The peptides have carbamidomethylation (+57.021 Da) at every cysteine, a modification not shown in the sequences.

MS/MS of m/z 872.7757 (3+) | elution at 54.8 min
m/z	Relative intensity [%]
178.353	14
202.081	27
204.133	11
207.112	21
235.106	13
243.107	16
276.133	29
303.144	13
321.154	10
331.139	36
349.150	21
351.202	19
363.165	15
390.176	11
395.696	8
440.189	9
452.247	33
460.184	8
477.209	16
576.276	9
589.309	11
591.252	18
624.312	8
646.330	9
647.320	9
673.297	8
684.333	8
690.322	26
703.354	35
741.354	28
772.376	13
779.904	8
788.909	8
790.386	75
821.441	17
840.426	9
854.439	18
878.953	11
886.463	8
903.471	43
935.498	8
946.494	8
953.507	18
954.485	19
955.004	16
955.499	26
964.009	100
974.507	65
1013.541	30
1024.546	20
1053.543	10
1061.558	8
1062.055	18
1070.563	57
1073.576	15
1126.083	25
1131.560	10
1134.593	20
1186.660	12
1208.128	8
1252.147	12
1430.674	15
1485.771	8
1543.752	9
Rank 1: [Carbamyl]-ASFQNVGLDRPSDLVALSGGHTFGK [85%]
Mods: carbamylation on the N-terminus
Chemical formula: C114H178N34O37
Precursor error: -1.5 ppm
Backbone bonds with an ion: 20 of 24
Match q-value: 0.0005
Observed mass: 2615.305 Da
Residues whose order the peaks leave open: A1-S2, P11-D13, G24-K25
Peaks accounted for: 964.009 is y19(2+), 790.386 is y8, 974.507 is y10, 1070.563 is y21(2+), 903.471 is y9, 331.139 is b3-18, 703.354 is y7, 452.247 is y4, 1013.541 is y20(2+), 276.133 is internal FQ, 202.081 is b2, 955.499 is y19-17(2+), 690.322 is b6, 1126.083 is y22-17(2+), 207.112 is internal SF-28, 349.150 is b3, 1134.593 is y22(2+), 351.202 is y3, 591.252 is b5, 1062.055 is y21-17(2+), 821.441 is y16(2+), 243.107 is internal QN, 477.209 is b4, 955.004 is y19-18(2+), 1430.674 is b13, 363.165 is internal SFQ, 1073.576 is y11, 235.106 is internal SF, 772.376 is b14(2+), 1186.660 is y12, 589.309 is y5, 204.133 is y2, 390.176 is internal FQN, 878.953 is y17(2+), 1131.560 is b10, 321.154 is a3, 646.330 is y6, 1543.752 is b14, 1061.558 is y21-18(2+), 1485.771 is y15, 935.498 is y18(2+), 673.297 is b6-17, 1208.128 is y23(2+), 460.184 is b4-17, 395.696 is y8(2+)

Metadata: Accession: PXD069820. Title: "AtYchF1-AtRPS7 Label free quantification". Sample organism: Arabidopsis thaliana. Sample details: material: whole seedlings; time: 11 days old. The protease used was trypsin. Note that the data were acquired on Orbitrap Fusion Lumos with HCD fragmentation.